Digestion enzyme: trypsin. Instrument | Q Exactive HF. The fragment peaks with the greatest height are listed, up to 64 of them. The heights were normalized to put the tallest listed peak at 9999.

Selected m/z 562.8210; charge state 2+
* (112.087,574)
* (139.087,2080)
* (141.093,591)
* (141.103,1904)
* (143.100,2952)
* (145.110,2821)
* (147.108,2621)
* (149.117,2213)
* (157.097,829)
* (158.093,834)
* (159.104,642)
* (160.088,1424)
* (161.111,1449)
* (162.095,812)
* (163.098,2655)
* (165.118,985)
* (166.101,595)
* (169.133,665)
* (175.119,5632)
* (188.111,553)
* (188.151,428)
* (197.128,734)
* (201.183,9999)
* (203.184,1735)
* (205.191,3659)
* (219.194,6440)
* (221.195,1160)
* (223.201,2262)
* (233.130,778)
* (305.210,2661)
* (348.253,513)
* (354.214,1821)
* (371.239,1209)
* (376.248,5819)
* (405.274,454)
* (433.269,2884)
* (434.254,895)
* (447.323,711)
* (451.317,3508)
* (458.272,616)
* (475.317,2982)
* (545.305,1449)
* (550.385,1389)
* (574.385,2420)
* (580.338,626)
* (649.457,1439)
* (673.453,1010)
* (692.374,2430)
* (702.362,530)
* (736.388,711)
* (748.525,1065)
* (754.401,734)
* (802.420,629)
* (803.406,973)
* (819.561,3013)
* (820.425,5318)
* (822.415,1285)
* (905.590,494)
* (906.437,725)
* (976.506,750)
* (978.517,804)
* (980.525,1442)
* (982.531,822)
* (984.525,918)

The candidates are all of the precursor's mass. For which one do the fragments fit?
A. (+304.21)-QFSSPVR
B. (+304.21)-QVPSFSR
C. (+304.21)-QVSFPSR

Best fit: A
The b and y ion matches total 8 for A, 3 for B and 3 for C.

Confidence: 99%
Fragment ions:
175.119: y1+
433.269: b1+
305.210: whole tag
692.374: y6+
354.214: y3-NH3+
545.305: y5+
371.239: y3+
158.093: y1-NH3+
754.401: b4+
736.388: b4-H2O+
580.338: b2+
458.272: y4+
112.087: immonium R-NH3
405.274: a1+